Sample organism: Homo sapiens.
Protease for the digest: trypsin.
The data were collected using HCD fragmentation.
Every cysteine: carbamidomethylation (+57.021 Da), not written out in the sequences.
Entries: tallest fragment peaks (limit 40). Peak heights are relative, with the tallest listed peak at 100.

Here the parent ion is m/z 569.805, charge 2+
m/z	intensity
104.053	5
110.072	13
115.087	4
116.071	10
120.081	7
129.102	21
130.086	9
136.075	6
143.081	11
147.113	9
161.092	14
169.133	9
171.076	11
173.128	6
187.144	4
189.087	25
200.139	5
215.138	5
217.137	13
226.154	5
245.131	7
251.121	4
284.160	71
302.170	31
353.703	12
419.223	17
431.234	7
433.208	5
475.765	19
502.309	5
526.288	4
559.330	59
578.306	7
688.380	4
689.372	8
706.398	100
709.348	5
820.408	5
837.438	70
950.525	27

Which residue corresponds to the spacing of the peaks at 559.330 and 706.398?
The gap is 147.068, which matches phenylalanine (F), residue mass 147.068.

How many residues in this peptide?
The peptide is 10 residues long.

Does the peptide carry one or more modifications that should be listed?
No modifications to list.

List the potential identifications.
STLMFGQRAK - 0.99

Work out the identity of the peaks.
y1	147.113
y4	502.309
y5	559.330
y6	706.398
y6^2	353.703
y7	837.438
y7^2	419.223
y8	950.525
y8^2	475.765
y9^2	526.288
b2	189.087
b3	302.170
b4	433.208
y1-18	129.102
y1-17	130.086
y2-18	200.139
y6-17	689.372
y7-17	820.408
b2-18	171.076
b3-18	284.160
a2	161.092
int(TL-28)	187.144
int(TL)	215.138
int(LM-28)	217.137
int(LM)	245.131
imm(M)	104.053
imm(F)	120.081

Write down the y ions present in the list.
y1, y4, y5, y6, y7, y8 and y9.

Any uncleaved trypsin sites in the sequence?
After R8; 1 in total.